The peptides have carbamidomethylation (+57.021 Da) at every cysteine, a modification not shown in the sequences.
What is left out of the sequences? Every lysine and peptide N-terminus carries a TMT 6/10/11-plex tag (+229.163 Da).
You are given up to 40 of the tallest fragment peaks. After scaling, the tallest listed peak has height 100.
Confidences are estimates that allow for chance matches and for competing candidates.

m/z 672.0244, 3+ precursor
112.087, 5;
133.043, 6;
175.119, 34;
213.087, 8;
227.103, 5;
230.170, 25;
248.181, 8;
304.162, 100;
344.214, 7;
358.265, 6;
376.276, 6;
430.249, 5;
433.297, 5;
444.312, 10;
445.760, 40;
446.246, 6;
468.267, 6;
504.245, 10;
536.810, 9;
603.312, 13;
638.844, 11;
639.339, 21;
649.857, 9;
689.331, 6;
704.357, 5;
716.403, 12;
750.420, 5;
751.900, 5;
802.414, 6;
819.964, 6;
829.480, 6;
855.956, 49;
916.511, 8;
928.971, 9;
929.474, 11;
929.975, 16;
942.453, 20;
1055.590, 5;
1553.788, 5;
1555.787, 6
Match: NCVLLSRPEISPDER
Match confidence: 0.99
PTMs: only the fixed ones
Monoisotopic mass: 2013.0516 Da
Error: -0.1 ppm
Explained intensity: 62%
Cleavages seen: 10 of 14
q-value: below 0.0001
Order taken from the database: P8-E9, I10-D13
Explained peaks:
112.087, 5 imm(R-NH3);
133.043, 6 imm(C(cam));
175.119, 34 y1;
213.087, 8 int. PD;
227.103, 5 int. PE;
230.170, 25 tag ion;
248.181, 8 unassigned;
304.162, 100 y2;
344.214, 7 b1;
358.265, 6 unassigned;
376.276, 6 unassigned;
430.249, 5 unassigned;
433.297, 5 unassigned;
444.312, 10 unassigned;
445.760, 40 unassigned;
446.246, 6 unassigned;
468.267, 6 unassigned;
504.245, 10 b2;
536.810, 9 b7++;
603.312, 13 b3;
638.844, 11 unassigned;
639.339, 21 unassigned;
649.857, 9 b9++;
689.331, 6 unassigned;
704.357, 5 unassigned;
716.403, 12 b4;
750.420, 5 unassigned;
751.900, 5 unassigned;
802.414, 6 unassigned;
819.964, 6 unassigned;
829.480, 6 b5;
855.956, 49 b13++;
916.511, 8 b6;
928.971, 9 unassigned;
929.474, 11 unassigned;
929.975, 16 unassigned;
942.453, 20 y8;
1055.590, 5 b7-NH3;
1553.788, 5 unassigned;
1555.787, 6 unassigned

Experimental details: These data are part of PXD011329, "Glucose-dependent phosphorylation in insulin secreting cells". Sample from Rattus norvegicus. Conditions of this sample: strain: INS-1E; material: cell lysate; medium: Krebs-Ringer bicarbonate HEPES buffer; multiplexed conditions: high glucose 16.7 mM and low glucose 2.5 mM at 5, 30 and 60 min. For digestion, trypsin was used. Recorded on LTQ Orbitrap Elite.